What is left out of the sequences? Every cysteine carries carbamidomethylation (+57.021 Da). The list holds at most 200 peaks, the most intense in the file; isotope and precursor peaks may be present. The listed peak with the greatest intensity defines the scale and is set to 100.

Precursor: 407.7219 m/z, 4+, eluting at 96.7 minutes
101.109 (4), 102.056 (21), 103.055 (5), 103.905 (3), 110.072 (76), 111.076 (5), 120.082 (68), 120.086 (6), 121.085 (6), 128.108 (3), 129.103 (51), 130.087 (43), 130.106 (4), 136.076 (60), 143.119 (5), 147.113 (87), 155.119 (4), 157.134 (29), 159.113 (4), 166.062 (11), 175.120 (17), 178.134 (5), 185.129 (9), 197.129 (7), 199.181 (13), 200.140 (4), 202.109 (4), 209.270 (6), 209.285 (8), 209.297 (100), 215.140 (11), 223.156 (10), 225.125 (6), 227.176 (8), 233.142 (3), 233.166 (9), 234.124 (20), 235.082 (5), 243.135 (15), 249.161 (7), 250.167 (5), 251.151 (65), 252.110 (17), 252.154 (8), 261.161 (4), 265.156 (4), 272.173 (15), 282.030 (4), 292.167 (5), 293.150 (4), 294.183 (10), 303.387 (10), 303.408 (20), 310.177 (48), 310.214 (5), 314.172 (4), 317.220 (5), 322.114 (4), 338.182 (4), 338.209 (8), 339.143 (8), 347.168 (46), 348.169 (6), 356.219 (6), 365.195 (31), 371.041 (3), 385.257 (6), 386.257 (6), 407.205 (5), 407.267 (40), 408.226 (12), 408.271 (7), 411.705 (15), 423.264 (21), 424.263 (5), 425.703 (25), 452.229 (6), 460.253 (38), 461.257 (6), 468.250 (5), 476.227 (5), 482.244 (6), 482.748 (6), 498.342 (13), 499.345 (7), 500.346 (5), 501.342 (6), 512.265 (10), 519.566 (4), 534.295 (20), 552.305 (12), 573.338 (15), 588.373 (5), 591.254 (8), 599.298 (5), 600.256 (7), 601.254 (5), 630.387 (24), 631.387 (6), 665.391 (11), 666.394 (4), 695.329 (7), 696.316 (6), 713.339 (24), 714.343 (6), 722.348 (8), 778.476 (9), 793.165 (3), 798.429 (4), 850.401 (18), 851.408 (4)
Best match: LHNFSNHLIELYK
P(correct): 99%
Also possible: n/a
Modifications: none
Calculated monoisotopic mass: 1626.8518 Da
Error: +4.1 ppm
Intensity explained: 57%
Bonds covered: 11 of 12
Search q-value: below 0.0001
Protein match: Rhythmically expressed gene 2 protein (Reg-2, Q94915)
Protein positions: 97-109
Organism: Drosophila melanogaster
Precursor neutral mass: 1626.858 Da
Ion assignments:
101.109 immonium K
102.056 immonium E
110.072 immonium H
111.076 immonium H isotope
120.082 immonium F
121.085 immonium F isotope
129.103 y1-H2O
130.087 y1-NH3
130.106 y1-H2O isotope
136.076 immonium Y
147.113 y1
199.181 int LI-CO
215.140 int IE-CO
223.156 a2
225.125 int IE-H2O
227.176 int LI
233.142 b2-H2O
243.135 int IE
251.151 b2
252.110 int HN
252.154 b2 isotope
292.167 y2-H2O
293.150 y2-NH3
310.177 y2
338.209 int LIE-H2O
339.143 int SNH
356.219 int LIE
365.195 b3
423.264 y3
424.263 y3 isotope
425.703 b7++
452.229 int SNHL
482.244 b8++
482.748 b8++ isotope
512.265 b4
534.295 y4-H2O
552.305 y4
599.298 b5
665.391 y5
666.394 y5 isotope
695.329 b6-H2O
696.316 b6-NH3
713.339 b6
714.343 b6 isotope
778.476 y6
850.401 b7
851.408 b7 isotope

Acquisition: The sample originates from Drosophila melanogaster. Cleaved with trypsin. Peptides were fragmented with HCD.